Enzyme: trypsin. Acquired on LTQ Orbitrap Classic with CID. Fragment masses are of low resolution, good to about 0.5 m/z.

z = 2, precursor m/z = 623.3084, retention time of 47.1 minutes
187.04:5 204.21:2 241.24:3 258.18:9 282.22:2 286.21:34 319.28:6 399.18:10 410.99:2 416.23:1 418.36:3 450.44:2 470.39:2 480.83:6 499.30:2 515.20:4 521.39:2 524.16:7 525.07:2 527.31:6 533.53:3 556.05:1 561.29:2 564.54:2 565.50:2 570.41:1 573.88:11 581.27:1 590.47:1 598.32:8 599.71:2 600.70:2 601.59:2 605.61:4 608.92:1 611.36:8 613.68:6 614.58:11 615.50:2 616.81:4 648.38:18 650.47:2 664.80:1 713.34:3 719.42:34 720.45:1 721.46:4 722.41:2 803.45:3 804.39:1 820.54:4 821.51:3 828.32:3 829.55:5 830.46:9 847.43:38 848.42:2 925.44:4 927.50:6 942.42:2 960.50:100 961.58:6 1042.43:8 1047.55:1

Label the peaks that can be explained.
mz,ion
204.21,y2
319.28,y3
418.36,y4
648.38,y6
719.42,y7
847.43,y8
960.50,y9
480.83,y9(2+)
573.88,y10(2+)
286.21,b2
399.18,b3
527.31,b4
598.32,b5
713.34,b6
828.32,b7
927.50,b8
1042.43,b9
515.20,y5-H2O
829.55,y8-H2O
830.46,y8-NH3
258.18,a2
614.58,parent-H2O(2+)
720.45,y7+i
848.42,y8+i
961.58,y9+i

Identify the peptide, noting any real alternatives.
1. VWLQADDVDGK, probability 0.99

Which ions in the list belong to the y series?
y2, y3, y4, y6, y7, y8, y9 and y10.